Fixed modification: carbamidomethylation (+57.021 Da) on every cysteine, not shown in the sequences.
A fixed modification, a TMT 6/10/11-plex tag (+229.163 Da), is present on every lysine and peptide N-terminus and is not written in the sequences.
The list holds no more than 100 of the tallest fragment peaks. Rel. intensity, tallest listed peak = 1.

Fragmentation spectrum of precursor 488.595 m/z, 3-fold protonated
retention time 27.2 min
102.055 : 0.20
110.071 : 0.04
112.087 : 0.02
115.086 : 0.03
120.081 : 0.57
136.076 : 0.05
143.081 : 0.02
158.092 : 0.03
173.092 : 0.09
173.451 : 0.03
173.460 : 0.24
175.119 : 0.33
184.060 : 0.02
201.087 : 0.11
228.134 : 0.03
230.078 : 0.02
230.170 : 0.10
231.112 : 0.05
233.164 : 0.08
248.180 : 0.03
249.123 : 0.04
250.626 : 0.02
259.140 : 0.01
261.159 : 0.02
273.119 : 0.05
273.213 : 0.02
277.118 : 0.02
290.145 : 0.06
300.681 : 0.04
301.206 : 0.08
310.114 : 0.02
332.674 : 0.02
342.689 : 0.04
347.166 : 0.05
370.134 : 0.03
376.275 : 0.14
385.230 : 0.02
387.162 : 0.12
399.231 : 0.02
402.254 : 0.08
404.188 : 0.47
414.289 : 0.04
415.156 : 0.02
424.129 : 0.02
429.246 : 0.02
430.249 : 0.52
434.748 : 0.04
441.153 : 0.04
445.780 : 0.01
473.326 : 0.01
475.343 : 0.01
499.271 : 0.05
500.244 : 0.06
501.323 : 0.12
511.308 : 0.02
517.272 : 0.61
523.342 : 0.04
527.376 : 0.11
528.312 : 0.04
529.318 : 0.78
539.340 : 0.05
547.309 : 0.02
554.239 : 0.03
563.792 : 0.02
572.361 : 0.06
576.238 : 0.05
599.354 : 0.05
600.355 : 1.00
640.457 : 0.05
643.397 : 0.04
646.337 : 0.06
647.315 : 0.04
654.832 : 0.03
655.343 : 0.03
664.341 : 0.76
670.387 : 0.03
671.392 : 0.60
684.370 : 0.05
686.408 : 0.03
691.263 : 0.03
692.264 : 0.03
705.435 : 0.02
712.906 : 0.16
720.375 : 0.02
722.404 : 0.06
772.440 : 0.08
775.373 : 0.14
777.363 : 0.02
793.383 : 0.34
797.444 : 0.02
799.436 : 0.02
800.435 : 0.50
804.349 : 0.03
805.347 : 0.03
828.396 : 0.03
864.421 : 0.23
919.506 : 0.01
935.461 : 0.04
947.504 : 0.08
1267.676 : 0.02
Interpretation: AEVAAEFLNDR
Match confidence: high, 99%
Chemical formula: C61[13C]4H103N16[15N]O21
Monoisotopic mass: 1462.7619 Da
Explained intensity: 80%
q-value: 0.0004
Neutral mass: 1462.763 Da
Fragment ions: {"102.055": "Imm-E", "112.087": "Imm-R-NH3", "115.086": "internal-AA-CO", "120.081": "Imm-F", "143.081": "internal-AA", "158.092": "y1-NH3+", "173.092": "internal-AE-CO", "175.119": "y1+", "201.087": "internal-AE", "228.134": "internal-LN", "230.078": "internal-ND", "230.170": "whole tag", "233.164": "internal-FL-CO", "249.123": "internal-EF-CO", "250.626": "y4-NH3++", "259.140": "y4++", "261.159": "internal-FL", "273.119": "y2-NH3+", "273.213": "a1+", "277.118": "internal-EF", "290.145": "y2+", "301.206": "b1+", "332.674": "y5++", "387.162": "y3-NH3+", "402.254": "a2+", "404.188": "y3+", "430.249": "b2+", "500.244": "y4-NH3+", "501.323": "a3+", "511.308": "b3-H2O+", "517.272": "y4+", "529.318": "b3+", "572.361": "a4+", "600.355": "b4+", "643.397": "a5+", "647.315": "y5-NH3+", "664.341": "y5+", "671.392": "b5+", "772.440": "a6+", "775.373": "y6-H2O+", "793.383": "y6+", "800.435": "b6+", "864.421": "y7+", "919.506": "a7+", "935.461": "y8+", "947.504": "b7+"}

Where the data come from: This sample is of Homo sapiens origin. The sample: material: sperm from semen; clinical group: normal. Protease: trypsin. Tandem mass spectra were obtained on Orbitrap Fusion by means of HCD fragmentation.